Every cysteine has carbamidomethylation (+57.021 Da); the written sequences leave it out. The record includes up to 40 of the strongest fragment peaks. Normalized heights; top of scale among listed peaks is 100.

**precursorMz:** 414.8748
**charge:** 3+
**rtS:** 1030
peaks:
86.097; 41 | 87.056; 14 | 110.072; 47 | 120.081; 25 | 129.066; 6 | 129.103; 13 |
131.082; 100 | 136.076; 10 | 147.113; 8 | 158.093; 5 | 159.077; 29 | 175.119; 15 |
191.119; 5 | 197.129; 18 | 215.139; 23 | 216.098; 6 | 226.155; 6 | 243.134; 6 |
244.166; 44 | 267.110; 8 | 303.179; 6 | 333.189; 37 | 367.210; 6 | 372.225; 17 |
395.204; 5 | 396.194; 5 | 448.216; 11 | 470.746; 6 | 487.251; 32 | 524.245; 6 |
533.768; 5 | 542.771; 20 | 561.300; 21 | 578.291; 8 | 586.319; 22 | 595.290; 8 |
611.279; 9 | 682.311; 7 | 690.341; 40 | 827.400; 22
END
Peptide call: SAGSLHEIDGTR
Match confidence: confident
PTMs: none
Molecular formula: C50H83N17O20
Theoretical neutral mass: 1241.6000 Da
Error: +2.0 ppm
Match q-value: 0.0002
Source protein: Adenylate kinase (adk, B0MGV8)
Measured neutral mass: 1241.603 Da
Residues whose order the peaks leave open: G10-T11
Annotated peaks: 131.082: a2+, 110.072: imm. H, 86.097: imm. L/I, 690.341: y6+, 333.189: y3+, 159.077: b2+, 215.139: int(EI-CO), 827.400: y7+, 561.300: y5+, 542.771: y10++, 175.119: y1+, 448.216: y4+, 578.291: y11++, 267.110: int(HE), 682.311: b7+, 243.134: int(EI), 216.098: b3+, 470.746: y8++, 129.066: int(AG), 158.093: y1-NH3+, 533.768: y10-H2O++, 395.204: int(GSLH)

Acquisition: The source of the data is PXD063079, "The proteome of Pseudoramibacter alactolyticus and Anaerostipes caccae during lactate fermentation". Species in the dataset: Anaerostipes caccae and Pseudoramibacter alactolyticus. Sample details: material: cells; time: mid-exponential phase. Proteins were subjected to digestion with trypsin. Acquired on Q Exactive with HCD.